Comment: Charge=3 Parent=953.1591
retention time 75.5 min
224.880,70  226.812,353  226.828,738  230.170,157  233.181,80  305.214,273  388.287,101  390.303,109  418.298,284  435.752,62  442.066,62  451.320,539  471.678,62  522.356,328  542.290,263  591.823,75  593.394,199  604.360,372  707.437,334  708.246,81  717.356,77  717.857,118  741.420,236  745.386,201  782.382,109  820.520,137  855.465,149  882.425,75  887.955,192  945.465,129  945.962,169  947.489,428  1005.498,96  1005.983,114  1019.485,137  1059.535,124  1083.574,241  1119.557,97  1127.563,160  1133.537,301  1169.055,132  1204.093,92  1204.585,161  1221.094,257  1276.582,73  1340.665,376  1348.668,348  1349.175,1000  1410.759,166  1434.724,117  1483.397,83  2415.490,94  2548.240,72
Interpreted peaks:
451.32 y1
522.36 y2
593.39 y3
707.44 y4
820.52 y5
717.36 y10^2+
887.96 y13^2+
945.47 y14^2+
1127.56 y17^2+
418.30 b1
604.36 b3
741.42 b4
855.47 b5
1083.57 b7
542.29 b7^2+
591.82 b8^2+
1019.49 b15^2+
1204.09 b19^2+
390.30 a1
947.49 precursor-17^3+
305.21 whole tag
717.86 y10^2+ iso1
945.96 y14^2+ iso1
1204.59 b19^2+ iso1
Call: [TMTpro]-LGEHNIDVLEGNEQFINAAK[TMTpro] with a calcium ion in place of two protons (+37.947 Da); the site is not settled, probability 90%
Protein match: Trypsin (P00761)
Species: Sus scrofa
Precursor neutral mass: 2856.455 Da

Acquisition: The peptides result from digestion with trypsin. Spectrometer: Orbitrap Fusion Lumos.